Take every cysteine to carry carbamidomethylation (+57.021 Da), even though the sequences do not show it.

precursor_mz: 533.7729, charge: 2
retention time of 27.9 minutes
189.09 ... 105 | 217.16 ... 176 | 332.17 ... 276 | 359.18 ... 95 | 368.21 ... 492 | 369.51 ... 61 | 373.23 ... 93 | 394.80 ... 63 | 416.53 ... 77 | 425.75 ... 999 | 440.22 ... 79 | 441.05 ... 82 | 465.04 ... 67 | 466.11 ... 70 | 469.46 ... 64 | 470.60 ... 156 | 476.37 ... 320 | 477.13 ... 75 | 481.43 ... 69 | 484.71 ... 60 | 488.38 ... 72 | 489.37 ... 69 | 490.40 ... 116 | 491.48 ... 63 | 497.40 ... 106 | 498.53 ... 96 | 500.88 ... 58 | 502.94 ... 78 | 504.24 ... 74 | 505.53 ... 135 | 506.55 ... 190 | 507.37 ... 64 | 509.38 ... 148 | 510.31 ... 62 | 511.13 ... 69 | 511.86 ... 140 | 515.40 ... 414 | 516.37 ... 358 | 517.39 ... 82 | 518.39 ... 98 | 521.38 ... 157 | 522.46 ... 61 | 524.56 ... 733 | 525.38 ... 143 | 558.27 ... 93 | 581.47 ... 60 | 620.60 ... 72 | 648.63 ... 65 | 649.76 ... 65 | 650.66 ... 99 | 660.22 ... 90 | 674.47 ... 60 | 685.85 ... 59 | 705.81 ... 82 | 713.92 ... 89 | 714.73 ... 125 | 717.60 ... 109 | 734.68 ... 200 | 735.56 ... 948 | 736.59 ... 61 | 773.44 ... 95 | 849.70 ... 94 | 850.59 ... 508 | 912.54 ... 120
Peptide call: SEDPEK(+8)FAK(+8) (0.99)
Modified residues: a heavy SILAC label on K6 and a heavy SILAC label on K9 | Matched intensity: 49% | Bonds covered: 6 of 8 | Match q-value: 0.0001 | Source protein: Pyridoxal 5'-phosphate synthase subunit PdxS (pdxS, A6QEH1) | Protein's organism: Staphylococcus aureus | Residues whose order the peaks leave open: P4-E5, F7-A8
Fragment assignments:
mz,ion
425.75,y7^2+
735.56,y6
524.56,precursor-H2O^2+
850.59,y7
368.21,y6^2+
332.17,b3
217.16,b2
509.38,y4
912.54,b8
490.40,y8^2+
189.09,a2
373.23,y3
558.27,b5
620.60,y5-H2O
510.31,y4 iso1
736.59,y6 iso1

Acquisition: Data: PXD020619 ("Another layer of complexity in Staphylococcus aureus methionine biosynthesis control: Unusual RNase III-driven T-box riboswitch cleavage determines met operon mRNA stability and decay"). The sample was taken from Staphylococcus aureus subsp. aureus str. Newman. Enzyme: trypsin. Precursor fragmentation: CID. MS2 resolution: low (0.5 m/z tolerance).